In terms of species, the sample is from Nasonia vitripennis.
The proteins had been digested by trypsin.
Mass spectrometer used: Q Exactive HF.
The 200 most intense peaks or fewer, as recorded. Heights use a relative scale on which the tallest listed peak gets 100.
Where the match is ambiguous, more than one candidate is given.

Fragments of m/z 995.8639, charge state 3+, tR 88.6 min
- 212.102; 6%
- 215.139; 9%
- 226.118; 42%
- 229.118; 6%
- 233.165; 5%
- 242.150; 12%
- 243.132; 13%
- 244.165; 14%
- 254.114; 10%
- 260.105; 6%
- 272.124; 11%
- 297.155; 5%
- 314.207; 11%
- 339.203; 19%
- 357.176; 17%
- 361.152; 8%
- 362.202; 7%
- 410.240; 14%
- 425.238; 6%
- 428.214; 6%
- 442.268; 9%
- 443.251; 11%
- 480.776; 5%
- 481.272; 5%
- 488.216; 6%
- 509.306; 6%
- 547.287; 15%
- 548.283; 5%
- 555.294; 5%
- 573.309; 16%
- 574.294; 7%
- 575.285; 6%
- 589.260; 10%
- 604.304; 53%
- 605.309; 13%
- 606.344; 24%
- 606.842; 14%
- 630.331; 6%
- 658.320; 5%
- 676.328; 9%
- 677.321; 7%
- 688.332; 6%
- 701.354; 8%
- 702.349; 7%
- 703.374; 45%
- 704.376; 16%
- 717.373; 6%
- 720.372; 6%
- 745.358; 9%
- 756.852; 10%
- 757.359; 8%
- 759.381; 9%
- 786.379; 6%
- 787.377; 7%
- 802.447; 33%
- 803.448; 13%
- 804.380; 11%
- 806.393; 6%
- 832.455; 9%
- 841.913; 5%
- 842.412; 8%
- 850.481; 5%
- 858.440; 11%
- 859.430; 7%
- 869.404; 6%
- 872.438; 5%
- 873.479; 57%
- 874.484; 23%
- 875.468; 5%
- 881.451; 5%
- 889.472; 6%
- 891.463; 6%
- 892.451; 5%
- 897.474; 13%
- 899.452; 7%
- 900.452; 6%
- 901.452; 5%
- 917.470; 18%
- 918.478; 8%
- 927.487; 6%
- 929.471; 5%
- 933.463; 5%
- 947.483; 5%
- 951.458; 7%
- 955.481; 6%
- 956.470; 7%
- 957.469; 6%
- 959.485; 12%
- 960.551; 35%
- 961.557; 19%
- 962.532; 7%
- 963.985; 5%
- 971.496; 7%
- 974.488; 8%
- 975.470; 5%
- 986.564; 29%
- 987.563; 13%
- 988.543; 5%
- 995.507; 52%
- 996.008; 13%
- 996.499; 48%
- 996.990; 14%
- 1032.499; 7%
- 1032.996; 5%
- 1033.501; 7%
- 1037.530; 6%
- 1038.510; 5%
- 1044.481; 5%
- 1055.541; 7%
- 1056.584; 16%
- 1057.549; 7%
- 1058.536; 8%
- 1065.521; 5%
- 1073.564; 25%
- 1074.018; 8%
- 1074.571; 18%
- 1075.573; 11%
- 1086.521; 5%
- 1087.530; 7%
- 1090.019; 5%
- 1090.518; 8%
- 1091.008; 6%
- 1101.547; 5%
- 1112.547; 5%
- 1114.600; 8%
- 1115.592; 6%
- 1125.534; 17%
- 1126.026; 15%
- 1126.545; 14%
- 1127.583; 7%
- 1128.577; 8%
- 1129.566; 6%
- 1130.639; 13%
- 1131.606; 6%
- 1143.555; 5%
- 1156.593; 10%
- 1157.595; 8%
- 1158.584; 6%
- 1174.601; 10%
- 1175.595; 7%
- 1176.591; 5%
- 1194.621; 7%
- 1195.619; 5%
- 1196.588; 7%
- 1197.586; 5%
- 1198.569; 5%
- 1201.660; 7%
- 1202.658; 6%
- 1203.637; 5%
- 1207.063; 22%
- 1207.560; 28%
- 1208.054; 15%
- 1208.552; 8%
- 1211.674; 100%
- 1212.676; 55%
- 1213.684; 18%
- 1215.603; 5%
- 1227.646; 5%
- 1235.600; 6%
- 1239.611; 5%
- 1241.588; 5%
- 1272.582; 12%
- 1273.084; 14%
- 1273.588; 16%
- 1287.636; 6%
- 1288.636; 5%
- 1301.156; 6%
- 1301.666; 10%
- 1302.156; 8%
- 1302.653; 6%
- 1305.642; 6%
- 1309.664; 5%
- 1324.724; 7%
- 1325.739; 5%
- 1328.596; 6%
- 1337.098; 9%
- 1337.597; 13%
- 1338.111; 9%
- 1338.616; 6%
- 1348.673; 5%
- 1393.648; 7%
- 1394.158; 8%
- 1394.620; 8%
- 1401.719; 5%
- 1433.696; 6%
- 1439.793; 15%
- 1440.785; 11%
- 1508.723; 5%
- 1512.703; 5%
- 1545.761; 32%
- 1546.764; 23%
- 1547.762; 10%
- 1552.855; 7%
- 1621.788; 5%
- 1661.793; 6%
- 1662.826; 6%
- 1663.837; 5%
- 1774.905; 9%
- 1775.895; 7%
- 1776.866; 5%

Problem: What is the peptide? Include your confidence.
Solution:
1) LQDAFTQLGVTMQLDLPQIAVVGGQSAGK (very high)

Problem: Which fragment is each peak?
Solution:
y13: 1211.674
y10: 873.479
y13 isotope: 1212.676
y7: 604.304
y8: 703.374
int. PQ: 226.118
y9: 802.447
y11: 986.564
b10: 1073.564
y13^2: 606.344
y10 isotope: 874.484
int. LPQ: 339.203
b8: 917.470
b10 isotope: 1074.571
y13 2nd isotope: 1213.684
b3: 357.176
y8 isotope: 704.376
y6: 547.287
y15: 1439.793
int. PQIA: 410.240
y13^2 isotope: 606.842
y7 isotope: 605.309
y11 isotope: 987.563
y9 isotope: 803.448
y18-H2O^2: 897.474
b2: 242.150
b10 2nd isotope: 1075.573
y15 isotope: 1440.785
b7: 804.380
b11-H2O: 1156.593
b11: 1174.601
y17-NH3^2: 832.455
b6: 676.328
b16: 1774.905
int. TMQ: 361.152
b9: 974.488
b8 isotope: 918.478
b11-H2O isotope: 1157.595
y12: 1114.600
y4: 362.202
b11 isotope: 1175.595
b8-H2O: 899.452
b10-H2O: 1055.541
y16: 1552.855
b16 isotope: 1775.895
b9-H2O: 956.470
b9-H2O isotope: 957.469
b12-H2O: 1287.636
b4: 428.214
int. PQIAV: 509.306
b13: 1433.696
int. MQLD: 488.216
int. LD: 229.118
a8: 889.472
b5: 575.285
b8-H2O isotope: 900.452
b7-H2O: 786.379
int. MQ: 260.105
b15: 1661.793
b12: 1305.642
b6-H2O: 658.320
b8-H2O 2nd isotope: 901.452
b12-H2O isotope: 1288.636
b11 2nd isotope: 1176.591

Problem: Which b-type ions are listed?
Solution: b2, b3, b4, b5, b6, b7, b8, b9, b10, b11, b12, b13, b15 and b16.